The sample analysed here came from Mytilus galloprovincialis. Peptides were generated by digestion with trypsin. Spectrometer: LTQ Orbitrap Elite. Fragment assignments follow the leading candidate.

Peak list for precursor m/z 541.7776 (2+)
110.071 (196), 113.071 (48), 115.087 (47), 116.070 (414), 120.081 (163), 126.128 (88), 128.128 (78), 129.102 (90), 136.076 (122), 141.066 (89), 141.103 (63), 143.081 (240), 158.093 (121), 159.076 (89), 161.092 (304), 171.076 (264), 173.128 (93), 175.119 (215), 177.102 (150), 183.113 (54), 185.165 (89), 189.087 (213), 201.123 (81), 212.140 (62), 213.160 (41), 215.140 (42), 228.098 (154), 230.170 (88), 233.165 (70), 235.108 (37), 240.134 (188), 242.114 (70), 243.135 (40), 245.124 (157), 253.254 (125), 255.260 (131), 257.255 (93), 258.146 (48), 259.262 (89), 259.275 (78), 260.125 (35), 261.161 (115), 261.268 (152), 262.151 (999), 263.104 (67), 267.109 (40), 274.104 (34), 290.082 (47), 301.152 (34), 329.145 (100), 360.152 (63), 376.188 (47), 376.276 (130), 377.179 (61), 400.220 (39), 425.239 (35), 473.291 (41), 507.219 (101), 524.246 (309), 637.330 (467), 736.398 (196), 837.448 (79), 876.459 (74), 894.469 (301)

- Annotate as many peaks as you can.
  * 262.15 = y2
* 637.33 = y5
* 524.25 = y4
* 161.09 = a2
* 894.47 = y8
* 171.08 = b2-H2O
* 175.12 = y1
* 189.09 = b2
* 736.40 = y6
* 240.13 = int. GTV-H2O
* 120.08 = Imm-F
* 245.12 = y2-NH3
* 228.10 = b3-H2O
* 158.09 = y1-NH3
* 261.16 = int. IF
* 507.22 = y4-NH3
* 329.15 = b4-H2O
* 173.13 = int. TV-CO
* 159.08 = int. TG
* 141.07 = int. TG-H2O
* 185.17 = int. VI-CO
* 201.12 = int. TV
* 837.45 = y7
* 876.46 = y8-H2O
* 242.11 = int. TGT-H2O
* 233.17 = int. IF-CO
* 263.10 = int. FD
* 360.15 = y3-NH3
* 377.18 = y3
* 183.11 = int. TV-H2O
* 258.15 = int. GTV
* 376.19 = int. IFD
* 213.16 = int. VI
* 235.11 = int. FD-CO
* 260.13 = int. TGT

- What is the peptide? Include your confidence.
  STGTVIFDSR
Confidence: very strong, 99%

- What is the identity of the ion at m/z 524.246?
  The peak at m/z 524.246 is the ion y4, which here means the last 4 residues (FDSR), charge 1+.

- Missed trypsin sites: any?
  Zero missed sites.